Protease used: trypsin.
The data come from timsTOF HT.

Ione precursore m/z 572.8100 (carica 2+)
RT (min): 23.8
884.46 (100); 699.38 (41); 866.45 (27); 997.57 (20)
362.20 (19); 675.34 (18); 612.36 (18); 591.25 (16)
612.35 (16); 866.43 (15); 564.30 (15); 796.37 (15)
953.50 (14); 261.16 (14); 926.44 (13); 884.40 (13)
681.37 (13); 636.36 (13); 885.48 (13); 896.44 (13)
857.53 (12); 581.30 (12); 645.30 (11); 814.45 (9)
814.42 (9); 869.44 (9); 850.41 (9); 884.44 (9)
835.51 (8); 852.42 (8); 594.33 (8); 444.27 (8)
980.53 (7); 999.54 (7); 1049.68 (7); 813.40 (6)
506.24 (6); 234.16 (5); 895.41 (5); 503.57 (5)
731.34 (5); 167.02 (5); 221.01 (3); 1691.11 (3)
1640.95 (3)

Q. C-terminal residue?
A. K, that is, lysine.

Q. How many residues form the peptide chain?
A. The peptide has 10 residues.

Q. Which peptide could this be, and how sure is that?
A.
1. FIANSLHTNK [very strong, 99%]

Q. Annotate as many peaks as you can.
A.
m/z 261.16: b2
m/z 362.20: y3
m/z 564.30: precursor-NH3^2+
m/z 594.33: y5-H2O
m/z 612.35: y5
m/z 681.37: y6-H2O
m/z 699.38: y6
m/z 866.45: b8-H2O
m/z 884.46: b8
m/z 980.53: y9-NH3

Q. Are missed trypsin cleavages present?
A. No, none.

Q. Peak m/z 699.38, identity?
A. m/z 699.38 represents y6, namely the last 6 residues (SLHTNK), charge 1+.

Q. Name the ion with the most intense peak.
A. Peak m/z 884.46 -> b8: the first 8 residues (FIANSLHT), charge 1+.